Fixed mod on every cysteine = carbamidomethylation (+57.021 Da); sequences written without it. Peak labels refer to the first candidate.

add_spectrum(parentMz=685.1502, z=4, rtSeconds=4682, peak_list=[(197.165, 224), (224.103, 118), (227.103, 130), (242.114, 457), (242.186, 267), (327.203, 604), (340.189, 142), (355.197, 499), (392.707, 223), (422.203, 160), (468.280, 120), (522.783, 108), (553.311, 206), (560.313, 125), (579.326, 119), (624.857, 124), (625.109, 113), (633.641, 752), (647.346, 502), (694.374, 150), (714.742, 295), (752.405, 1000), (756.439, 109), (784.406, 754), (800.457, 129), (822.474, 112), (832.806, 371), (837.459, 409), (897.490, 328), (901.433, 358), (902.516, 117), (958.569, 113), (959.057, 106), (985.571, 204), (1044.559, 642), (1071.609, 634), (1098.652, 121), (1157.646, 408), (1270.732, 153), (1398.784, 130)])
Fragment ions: 560.313 y5, 647.346 y6, 784.406 y7, 392.707 y7++, 897.490 y8, 1044.559 y9, 522.783 y9++, 1157.646 y10, 579.326 y10++, 1270.732 y11, 1398.784 y12, 756.439 y13++, 958.569 y16++, 1071.609 y18++, 714.742 y18+++, 800.457 y21+++, 832.806 y22+++, 624.857 y22++++, 242.186 b2, 822.474 b8, 468.280 b9++, 224.103 internal PSG-H2O, 227.103 internal PE, 242.114 internal PSG, 340.189 internal LPE, 355.197 internal IPSG, 625.109 y22++++ isotope
Ranked matches:
1. KIPSGLPELKYLQIIFLHSNSIAR	99%
Mods: none; Formula: C128H209N33O33; Calculated mass: 2736.5691 Da; Backbone bonds with an ion: 14 of 23; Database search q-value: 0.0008; Source protein: Asporin (ASPN, Q9BXN1); Position in protein: 303-326; Protein's organism: Homo sapiens

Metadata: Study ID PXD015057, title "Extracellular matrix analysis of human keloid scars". Species sampled: Homo sapiens. Recorded for this sample: material: dermis (de-epithelialized skin); extract: 4 M guanidine hydrochloride (integral ECM fraction). Protease: trypsin. The peptides were measured on Q Exactive.